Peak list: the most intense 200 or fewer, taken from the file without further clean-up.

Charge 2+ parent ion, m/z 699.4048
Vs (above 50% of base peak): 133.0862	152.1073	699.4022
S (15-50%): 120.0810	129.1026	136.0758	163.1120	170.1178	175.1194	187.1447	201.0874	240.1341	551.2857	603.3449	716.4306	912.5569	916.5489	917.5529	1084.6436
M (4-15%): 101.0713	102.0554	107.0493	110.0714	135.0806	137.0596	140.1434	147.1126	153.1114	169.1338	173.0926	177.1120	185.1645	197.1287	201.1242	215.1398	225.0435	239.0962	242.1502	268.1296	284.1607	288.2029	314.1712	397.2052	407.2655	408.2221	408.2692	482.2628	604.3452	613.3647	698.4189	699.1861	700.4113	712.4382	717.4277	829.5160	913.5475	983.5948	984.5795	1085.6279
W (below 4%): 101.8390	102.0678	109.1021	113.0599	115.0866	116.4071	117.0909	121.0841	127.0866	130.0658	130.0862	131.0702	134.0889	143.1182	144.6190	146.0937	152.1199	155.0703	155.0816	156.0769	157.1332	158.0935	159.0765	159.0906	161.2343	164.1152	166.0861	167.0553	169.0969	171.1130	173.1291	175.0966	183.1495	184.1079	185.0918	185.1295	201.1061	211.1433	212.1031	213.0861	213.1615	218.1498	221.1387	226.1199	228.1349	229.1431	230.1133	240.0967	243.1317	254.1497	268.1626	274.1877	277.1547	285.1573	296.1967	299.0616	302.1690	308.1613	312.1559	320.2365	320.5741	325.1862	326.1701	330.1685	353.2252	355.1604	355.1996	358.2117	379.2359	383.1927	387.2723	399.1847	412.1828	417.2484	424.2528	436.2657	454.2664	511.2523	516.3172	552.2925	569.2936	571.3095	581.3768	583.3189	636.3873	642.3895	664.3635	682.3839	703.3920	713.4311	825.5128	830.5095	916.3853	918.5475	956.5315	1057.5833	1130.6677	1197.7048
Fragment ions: 175.12 (y1 +R); 288.20 (y2 +L); 417.25 (y3 +E); 613.36 (y4 +K[+68.0262]); 712.44 (y5 +V); 825.51 (y6 +L); 912.56 (y7 +S); 983.59 (y8 +A); 1084.64 (y9 +T); 1197.70 (y10 +I); 201.09 (b2 +AE); 314.17 (b3 +I); 158.09 (y1-NH3); 397.21 (b4-H2O); 603.34 (b11-H2O++); 173.09 (a2); 699.40 (parent++); 102.06 (imm. E)
Best match: AEITASLVK[+68.0262]ELR
Confidence: near certain
PTMs: crotonylation on K9 | Elemental formula: C62H108N16O20 | Theoretical neutral mass: 1396.7926 Da | Backbone bonds with an ion: 10 of 11 | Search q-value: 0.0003 | Source protein: Elongation factor Ts (tsf, P0A6P3) | Location: 2-13 | Order not shown by the fragments: A1-E2

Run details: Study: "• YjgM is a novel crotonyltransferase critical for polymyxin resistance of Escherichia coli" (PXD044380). Derived from Escherichia coli. Sample conditions: material: whole-cell protein; genotype: wild type; extract: crotonyl-lysine peptide enrichment. Proteins were proteolysed with trypsin. Fragmentation was carried out by HCD, with Q Exactive as the instrument.